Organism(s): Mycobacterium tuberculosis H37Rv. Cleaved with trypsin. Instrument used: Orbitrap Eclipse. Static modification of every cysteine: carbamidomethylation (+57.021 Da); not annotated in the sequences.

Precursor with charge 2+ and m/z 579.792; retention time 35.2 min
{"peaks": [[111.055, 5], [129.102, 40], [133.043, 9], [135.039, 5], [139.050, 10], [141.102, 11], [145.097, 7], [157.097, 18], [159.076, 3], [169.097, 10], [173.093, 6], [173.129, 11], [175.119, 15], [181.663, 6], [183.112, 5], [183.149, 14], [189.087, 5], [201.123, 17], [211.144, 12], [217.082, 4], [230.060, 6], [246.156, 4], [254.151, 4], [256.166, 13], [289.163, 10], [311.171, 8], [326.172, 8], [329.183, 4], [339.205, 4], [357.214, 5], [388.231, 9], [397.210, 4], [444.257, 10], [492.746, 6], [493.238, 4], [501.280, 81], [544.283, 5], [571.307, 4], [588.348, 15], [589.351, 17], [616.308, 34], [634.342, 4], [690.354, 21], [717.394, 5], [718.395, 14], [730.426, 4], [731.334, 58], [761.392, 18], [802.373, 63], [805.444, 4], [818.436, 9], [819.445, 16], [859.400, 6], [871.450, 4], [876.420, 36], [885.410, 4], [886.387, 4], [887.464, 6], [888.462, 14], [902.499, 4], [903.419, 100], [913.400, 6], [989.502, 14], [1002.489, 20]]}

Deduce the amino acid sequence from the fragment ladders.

The precursor's neutral mass is 1157.569 Da, given m/z 579.792 and charge 2+.

We read the y series from the C-terminus, starting from water plus a proton (19.018):
y1 175.119: +156.101 = R
y2 246.156: +71.037 = A
y4 444.257: +198.101 = perhaps P + T (order unknown)
y5 501.280: +57.023 = G
y6 616.308: +115.028 = D
y7 731.334: +115.026 = D
y8 802.373: +71.039 = A
y9 903.419: +101.046 = T
y10 1002.489: +99.070 = V
Step from the last y ion to MH+: 156.09 = perhaps R, or G + V (order unknown)

b-ion series, N-terminus onward, starting at 1.007 (a proton):
b? 157.097: +156.090 = perhaps R, or G + V (order unknown)
b? 256.166: +99.069 = V
b? 357.214: +101.048 = T

Putting the steps together: [gap 156.090]VTADDG[gap 198.101]AR. This is not a full sequence.

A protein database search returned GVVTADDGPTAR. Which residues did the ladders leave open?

156.090 Da is GV, whose residues add up to 156.090.
198.101 Da is PT, whose residues add up to 198.100.
Its calculated mass is 1157.568 Da, and the precursor gives 1157.569.

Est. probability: 0.99
Peaks accounted for: a(2) 129.102, internal TA-CO 145.097, b(2) 157.097, internal TA 173.093, internal VT-CO 173.129, y(1) 175.119, internal VT-H2O 183.112, internal VT 201.123, y(2) 246.156, b(3) 256.166, b(4)-H2O 339.205, b(4) 357.214, y(4) 444.257, y(10)-H2O++ 492.746, y(10)-NH3++ 493.238, y(5) 501.280, y(6) 616.308, y(7) 731.334, y(8) 802.373, y(9)-H2O 885.410, y(9)-NH3 886.387, y(9) 903.419, y(10) 1002.489
Further peaks fit a co-eluting peptide: APIDAGTAASQR, 2+, precursor 579.30. Ions: b(2) 169.097, b(4) 397.210, y(7) 690.354, y(8) 761.392, y(9) 876.420, y(10) 989.502